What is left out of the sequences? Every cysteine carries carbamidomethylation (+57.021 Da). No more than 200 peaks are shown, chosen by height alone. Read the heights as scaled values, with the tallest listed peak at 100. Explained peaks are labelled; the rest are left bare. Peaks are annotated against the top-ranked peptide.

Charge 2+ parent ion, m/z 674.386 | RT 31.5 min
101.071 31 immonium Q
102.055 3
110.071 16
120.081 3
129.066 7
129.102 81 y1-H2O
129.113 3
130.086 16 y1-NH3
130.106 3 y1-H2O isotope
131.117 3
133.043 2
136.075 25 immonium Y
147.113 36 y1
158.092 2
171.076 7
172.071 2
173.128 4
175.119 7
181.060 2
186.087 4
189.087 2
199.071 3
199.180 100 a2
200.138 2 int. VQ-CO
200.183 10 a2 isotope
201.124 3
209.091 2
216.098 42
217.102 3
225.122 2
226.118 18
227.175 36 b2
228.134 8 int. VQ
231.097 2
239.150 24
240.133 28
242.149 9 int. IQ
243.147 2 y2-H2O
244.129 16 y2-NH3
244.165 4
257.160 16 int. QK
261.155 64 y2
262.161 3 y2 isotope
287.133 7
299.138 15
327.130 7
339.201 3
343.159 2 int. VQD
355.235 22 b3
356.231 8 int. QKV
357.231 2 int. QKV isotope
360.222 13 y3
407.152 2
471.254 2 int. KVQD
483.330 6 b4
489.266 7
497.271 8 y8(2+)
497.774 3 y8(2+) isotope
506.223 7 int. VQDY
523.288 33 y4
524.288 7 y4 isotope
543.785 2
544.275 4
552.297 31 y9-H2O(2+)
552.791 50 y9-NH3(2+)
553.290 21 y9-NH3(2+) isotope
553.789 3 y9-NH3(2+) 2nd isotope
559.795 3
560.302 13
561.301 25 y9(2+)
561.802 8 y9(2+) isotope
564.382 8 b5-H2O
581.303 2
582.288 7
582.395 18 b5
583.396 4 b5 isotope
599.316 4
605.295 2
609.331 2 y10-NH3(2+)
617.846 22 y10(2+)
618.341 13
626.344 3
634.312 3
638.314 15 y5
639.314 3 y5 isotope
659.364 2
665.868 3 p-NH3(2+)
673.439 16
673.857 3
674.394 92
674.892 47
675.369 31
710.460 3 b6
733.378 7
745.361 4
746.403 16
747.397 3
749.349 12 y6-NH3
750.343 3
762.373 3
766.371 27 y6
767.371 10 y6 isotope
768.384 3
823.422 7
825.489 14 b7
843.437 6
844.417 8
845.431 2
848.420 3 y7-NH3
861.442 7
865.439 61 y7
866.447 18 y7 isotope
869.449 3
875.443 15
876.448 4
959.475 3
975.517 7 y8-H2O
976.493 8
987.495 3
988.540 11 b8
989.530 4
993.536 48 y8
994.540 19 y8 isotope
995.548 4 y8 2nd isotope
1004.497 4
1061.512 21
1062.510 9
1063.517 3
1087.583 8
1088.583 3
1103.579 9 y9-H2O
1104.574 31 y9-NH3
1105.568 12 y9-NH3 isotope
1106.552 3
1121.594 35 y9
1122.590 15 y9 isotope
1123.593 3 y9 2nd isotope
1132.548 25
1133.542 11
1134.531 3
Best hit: IIQKVQDYVNK
Chance of being right: 99%
Mods: none; Monoisotopic mass: 1346.7558 Da; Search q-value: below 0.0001; Measured neutral mass: 1346.757 Da; Order not shown by the fragments: none

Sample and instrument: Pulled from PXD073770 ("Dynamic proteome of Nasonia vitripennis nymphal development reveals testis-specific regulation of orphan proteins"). The origin of the sample is Nasonia vitripennis. Proteolysis: trypsin. Measured on Q Exactive HF.